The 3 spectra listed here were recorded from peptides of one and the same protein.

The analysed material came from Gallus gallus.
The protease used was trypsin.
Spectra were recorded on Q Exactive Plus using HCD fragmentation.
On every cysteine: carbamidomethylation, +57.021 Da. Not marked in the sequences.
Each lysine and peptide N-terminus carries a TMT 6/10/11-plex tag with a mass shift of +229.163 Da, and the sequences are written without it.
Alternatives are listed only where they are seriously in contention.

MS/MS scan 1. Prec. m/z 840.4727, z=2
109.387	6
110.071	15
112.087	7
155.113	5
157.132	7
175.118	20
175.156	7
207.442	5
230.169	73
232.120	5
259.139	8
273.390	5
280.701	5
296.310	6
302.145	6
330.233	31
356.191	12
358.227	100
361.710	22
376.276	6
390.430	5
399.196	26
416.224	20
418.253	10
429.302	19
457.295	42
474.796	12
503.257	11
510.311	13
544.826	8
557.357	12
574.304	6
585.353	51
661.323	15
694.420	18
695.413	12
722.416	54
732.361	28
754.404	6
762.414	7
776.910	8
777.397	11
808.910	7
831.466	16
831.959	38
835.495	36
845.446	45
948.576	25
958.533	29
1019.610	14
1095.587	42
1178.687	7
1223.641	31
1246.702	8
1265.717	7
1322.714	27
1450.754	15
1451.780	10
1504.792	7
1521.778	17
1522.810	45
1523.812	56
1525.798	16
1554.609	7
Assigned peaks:
* 175.118 = y1 +R
* 416.224 = y4 +PSG
* 503.257 = y5 +S
* 661.323 = y7 +SA
* 732.361 = y8 +A
* 845.446 = y9 +L
* 958.533 = y10 +I
* 1095.587 = y11 +H
* 1223.641 = y12 +Q
* 1322.714 = y13 +V
* 358.227 = b1 +Q
* 457.295 = b2 +V
* 585.353 = b3 +Q
* 722.416 = b4 +H
* 835.495 = b5 +I
* 948.576 = b6 +L
* 1019.610 = b7 +A
* 510.311 = b7^2+
* 302.145 = y3-NH3
* 399.196 = y4-NH3
* 544.826 = b8-H2O^2+
* 1246.702 = b10-H2O
* 330.233 = a1
* 429.302 = a2
* 557.357 = a3
* 694.420 = a4
* 831.466 = precursor-H2O^2+
* 831.959 = precursor-NH3^2+
* 110.071 = H immonium
* 112.087 = R-NH3 immonium
* 230.169 = tag ion
Proposed sequence: QVQHILASASPSGR
Estimated probability: 99%
Alternative assignments: none close

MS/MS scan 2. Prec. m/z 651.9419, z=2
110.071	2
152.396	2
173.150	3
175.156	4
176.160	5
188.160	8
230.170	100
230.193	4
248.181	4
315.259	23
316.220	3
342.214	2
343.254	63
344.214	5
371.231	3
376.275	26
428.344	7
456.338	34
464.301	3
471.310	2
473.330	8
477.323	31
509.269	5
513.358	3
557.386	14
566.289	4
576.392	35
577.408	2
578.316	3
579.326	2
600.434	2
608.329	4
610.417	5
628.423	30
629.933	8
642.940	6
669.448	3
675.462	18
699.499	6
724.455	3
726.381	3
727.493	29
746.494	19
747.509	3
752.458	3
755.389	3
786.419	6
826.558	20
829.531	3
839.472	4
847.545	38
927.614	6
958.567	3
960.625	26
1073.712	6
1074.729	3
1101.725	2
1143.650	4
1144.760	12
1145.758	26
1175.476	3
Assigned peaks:
* 376.275 = y1 +K
* 477.323 = y2 +T
* 576.392 = y3 +V
* 675.462 = y4 +V
* 746.494 = y5 +A
* 847.545 = y6 +T
* 960.625 = y7 +I
* 343.254 = b1 +L
* 456.338 = b2 +I
* 557.386 = b3 +T
* 628.423 = b4 +A
* 727.493 = b5 +V
* 826.558 = b6 +V
* 927.614 = b7 +T
* 829.531 = y6-H2O
* 610.417 = b4-H2O
* 315.259 = a1
* 428.344 = a2
* 699.499 = a5
* 642.940 = precursor-H2O^2+
* 371.231 = int TAVV
* 230.170 = tag ion
Proposed sequence: LITAVVTK
Estimated probability: 99%
Alternative assignments: none close

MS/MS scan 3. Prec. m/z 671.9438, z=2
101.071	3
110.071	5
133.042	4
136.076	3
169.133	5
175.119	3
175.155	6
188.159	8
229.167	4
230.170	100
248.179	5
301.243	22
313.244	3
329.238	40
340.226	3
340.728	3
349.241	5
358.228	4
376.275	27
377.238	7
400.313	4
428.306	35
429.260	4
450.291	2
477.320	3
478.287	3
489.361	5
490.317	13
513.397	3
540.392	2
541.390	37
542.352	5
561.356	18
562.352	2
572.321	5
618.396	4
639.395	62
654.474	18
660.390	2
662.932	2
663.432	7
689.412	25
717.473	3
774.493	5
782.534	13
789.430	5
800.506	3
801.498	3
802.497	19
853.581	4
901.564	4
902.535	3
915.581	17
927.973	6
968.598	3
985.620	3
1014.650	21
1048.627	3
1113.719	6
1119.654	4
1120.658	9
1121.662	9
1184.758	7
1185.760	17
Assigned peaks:
* 376.275 = y1 +K
* 490.317 = y2 +N
* 561.356 = y3 +A
* 689.412 = y4 +Q
* 802.497 = y5 +I
* 915.581 = y6 +L
* 1014.650 = y7 +V
* 329.238 = b1 +V
* 428.306 = b2 +V
* 541.390 = b3 +L
* 654.474 = b4 +I
* 782.534 = b5 +Q
* 301.243 = a1
* 400.313 = a2
* 513.397 = a3
* 662.932 = precursor-H2O^2+
* 663.432 = precursor-NH3^2+
* 101.071 = Q immonium
* 230.170 = tag ion
Proposed sequence: VVLIQANK
Estimated probability: 99%
Alternative assignments: none close

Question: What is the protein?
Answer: Protein transport protein Sec31A (SEC31A, Q5F3X8).

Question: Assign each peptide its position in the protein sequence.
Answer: QVQHILASASPSGR (179-192), LITAVVTK (634-641), VVLIQANK (1217-1224).

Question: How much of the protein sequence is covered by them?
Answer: A total of 30 of 1227 residues (2%).